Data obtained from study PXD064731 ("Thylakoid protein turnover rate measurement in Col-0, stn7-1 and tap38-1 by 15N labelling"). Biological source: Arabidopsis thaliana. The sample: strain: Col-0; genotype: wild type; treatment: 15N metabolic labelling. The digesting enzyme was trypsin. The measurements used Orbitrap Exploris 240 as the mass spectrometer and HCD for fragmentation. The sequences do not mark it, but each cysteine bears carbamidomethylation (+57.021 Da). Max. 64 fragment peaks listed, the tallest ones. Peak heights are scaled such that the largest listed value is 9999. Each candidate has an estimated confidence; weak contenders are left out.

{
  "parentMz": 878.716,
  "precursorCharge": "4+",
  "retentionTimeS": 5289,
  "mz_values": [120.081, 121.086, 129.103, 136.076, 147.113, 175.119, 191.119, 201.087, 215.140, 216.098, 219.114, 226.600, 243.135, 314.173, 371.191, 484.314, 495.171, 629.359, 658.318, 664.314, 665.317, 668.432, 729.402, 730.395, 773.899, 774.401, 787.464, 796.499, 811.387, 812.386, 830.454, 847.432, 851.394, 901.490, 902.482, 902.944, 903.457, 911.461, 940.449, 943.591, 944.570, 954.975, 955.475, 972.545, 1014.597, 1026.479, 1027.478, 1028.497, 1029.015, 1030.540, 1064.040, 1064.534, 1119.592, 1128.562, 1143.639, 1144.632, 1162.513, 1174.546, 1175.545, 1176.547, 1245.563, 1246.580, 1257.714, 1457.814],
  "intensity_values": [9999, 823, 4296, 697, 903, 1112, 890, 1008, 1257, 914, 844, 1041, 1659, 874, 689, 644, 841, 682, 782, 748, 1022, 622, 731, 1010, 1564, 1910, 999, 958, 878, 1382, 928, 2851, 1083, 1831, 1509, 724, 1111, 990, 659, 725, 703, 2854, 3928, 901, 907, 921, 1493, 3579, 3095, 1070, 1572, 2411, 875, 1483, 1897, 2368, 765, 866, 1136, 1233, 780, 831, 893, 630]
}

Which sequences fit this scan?
LKLELAQFAELEAFSQFSSDLDKATQNQLAR [confident]

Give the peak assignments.
120.081 = immonium F, 121.086 = immonium F isotope, 175.119 = y_1, 191.119 = int. FA-CO, 201.087 = int. AE, 215.140 = int. LE-CO, 216.098 = int. SQ, 219.114 = int. FA, 243.135 = int. LE, 314.173 = int. ELA, 484.314 = b_4, 629.359 = y_11^2, 668.432 = b_6, 729.402 = y_6, 773.899 = y_14^2, 774.401 = y_14^2 isotope, 796.499 = b_7, 830.454 = y_7, 847.432 = y_15^2, 901.490 = y_8, 902.944 = y_16-NH3^2, 911.461 = y_16^2, 954.975 = y_17^2, 955.475 = y_17^2 isotope, 1014.597 = b_9, 1028.497 = y_18^2, 1064.040 = y_19^2, 1064.534 = y_19^2 isotope, 1128.562 = y_20^2, 1143.639 = b_10, 1257.714 = y_11

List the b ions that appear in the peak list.
b4, b6, b7, b9 and b10.

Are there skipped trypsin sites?
2, located after K2 and K23.

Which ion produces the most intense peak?
m/z 120.081 is immonium F: the immonium ion of phenylalanine.